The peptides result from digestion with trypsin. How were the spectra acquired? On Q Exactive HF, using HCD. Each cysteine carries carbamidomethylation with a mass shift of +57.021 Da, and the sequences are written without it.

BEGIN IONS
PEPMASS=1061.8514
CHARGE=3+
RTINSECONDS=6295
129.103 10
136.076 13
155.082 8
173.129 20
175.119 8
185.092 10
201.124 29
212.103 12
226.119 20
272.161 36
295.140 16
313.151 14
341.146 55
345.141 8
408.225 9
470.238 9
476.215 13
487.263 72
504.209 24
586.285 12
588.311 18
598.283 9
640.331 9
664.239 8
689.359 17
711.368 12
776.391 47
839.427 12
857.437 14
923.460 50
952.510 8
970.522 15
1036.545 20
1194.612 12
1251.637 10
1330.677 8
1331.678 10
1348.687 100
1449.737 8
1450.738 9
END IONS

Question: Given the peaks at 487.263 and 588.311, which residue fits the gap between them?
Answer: Between the peaks lies a gap of 101.048, matching threonine (T), for which the residue mass is 101.048.

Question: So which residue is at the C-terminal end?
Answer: Arginine, i.e. R.

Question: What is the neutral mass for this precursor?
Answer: The m/z less the proton mass (1.00728), all multiplied by 3, is 3182.532 Da.

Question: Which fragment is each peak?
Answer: y1 175.119; y5 487.263; y6 588.311; y7 689.359; y8 776.391; y9 923.460; y10 1036.545; y12 1194.612; y13 1251.637; y14 1348.687; y15 1449.737; b2 201.124; b3 272.161; b9 857.437; b10 970.522; y5-NH3 470.238; y14-H2O 1330.677; b7-H2O 640.331; b8-H2O 711.368; b9-H2O 839.427; b10-H2O 952.510; a2 173.129; int. PG 155.082; int. PGG 212.103; int. PQ 226.119; int. TPGG 313.151; int. PQD 341.146; int. SDAA 345.141; int. PQDY 504.209; int. PQDYC 664.239; immonium Y 136.076; y14-H2O+i 1331.678; y15+i 1450.738

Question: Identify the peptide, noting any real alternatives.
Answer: TVAISDAAQLPQDYCTTPGGTLFSTTPGGTR - 99%

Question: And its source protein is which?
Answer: Eukaryotic translation initiation factor 4E-binding protein 2 (Eif4ebp2, P70445), residues 21 to 51.